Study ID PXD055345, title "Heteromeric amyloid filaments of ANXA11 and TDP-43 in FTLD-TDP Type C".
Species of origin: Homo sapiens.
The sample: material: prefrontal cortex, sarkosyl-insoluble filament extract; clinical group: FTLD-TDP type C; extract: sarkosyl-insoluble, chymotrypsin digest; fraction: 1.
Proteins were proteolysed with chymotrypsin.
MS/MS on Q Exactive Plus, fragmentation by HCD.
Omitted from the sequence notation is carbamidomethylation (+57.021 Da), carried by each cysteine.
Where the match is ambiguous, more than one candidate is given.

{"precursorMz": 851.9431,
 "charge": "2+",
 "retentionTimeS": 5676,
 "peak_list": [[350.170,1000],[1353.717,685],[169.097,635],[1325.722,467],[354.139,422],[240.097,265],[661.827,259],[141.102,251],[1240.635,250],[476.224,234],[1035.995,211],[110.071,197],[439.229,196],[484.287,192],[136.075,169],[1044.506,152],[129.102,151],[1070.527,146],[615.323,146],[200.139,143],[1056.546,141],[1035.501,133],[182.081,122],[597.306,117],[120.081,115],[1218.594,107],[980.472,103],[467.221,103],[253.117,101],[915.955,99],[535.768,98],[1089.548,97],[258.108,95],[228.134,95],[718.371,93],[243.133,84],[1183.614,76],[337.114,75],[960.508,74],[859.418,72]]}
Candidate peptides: {"RVLDMPTQELGLPAY": "secure, 99%"}
Modifications: none | Molecular formula: C76H123N19O23S | Theoretical neutral mass: 1701.8760 Da | Precursor error: -2.6 ppm | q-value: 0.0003 | Protein: Serine--tRNA ligase, mitochondrial (SARS2, Q9NP81) | Species: Homo sapiens | Measured neutral mass: 1701.872 Da
Ions assigned:
* 182.081 = y1
* 253.117 = y2
* 350.170 = y3
* 484.287 = b4
* 615.323 = b5
* 1070.527 = b9
* 535.768 = b9++
* 1183.614 = b10
* 1240.635 = b11
* 1353.717 = b12
* 1325.722 = a12
* 136.075 = Y immonium